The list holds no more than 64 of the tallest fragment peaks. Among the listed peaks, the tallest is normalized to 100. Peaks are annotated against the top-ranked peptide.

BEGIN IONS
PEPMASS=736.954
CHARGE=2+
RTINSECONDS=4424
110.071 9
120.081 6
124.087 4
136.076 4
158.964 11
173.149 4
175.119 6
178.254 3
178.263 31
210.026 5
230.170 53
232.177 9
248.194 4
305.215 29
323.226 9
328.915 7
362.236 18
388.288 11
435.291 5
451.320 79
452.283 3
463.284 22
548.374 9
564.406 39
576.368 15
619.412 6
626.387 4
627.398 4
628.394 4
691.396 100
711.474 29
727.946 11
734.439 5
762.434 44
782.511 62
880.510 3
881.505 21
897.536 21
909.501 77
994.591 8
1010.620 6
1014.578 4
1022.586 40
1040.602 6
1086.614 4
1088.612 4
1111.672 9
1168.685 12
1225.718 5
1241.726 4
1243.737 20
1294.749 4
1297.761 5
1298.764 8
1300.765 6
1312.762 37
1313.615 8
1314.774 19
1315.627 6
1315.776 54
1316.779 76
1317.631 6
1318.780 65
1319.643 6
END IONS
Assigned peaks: 451.320 y1 +K[TMTpro], 564.406 y2 +L, 711.474 y3 +F, 782.511 y4 +A, 897.536 y5 +D, 1010.620 y6 +L, 1111.672 y7 +T, 362.236 b1 +[TMTpro]-G, 463.284 b2 +T, 576.368 b3 +L, 691.396 b4 +D, 762.434 b5 +A, 909.501 b6 +F, 1022.586 b7 +L, 880.510 y5-NH3, 435.291 a2, 548.374 a3, 734.439 a5, 881.505 a6, 994.591 a7, 727.946 parent-H2O^2, 120.081 F immonium, 305.215 tag ion
Matches:
1. [TMTpro]-GTLDAFLK[TMTpro] | 0.99
Mods: a TMTpro tag on the N-terminus and a TMTpro tag on K8
Molecular formula: C56[13C]14H115N11[15N]4O18
Observed mass: 1471.893 Da

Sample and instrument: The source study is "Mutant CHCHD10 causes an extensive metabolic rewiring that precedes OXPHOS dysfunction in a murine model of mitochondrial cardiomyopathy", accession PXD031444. The sample was prepared from Mus musculus. Sample details: material: heart. Digest: trypsin. For these measurements the instrument was Orbitrap Fusion Lumos and fragmentation was done by HCD.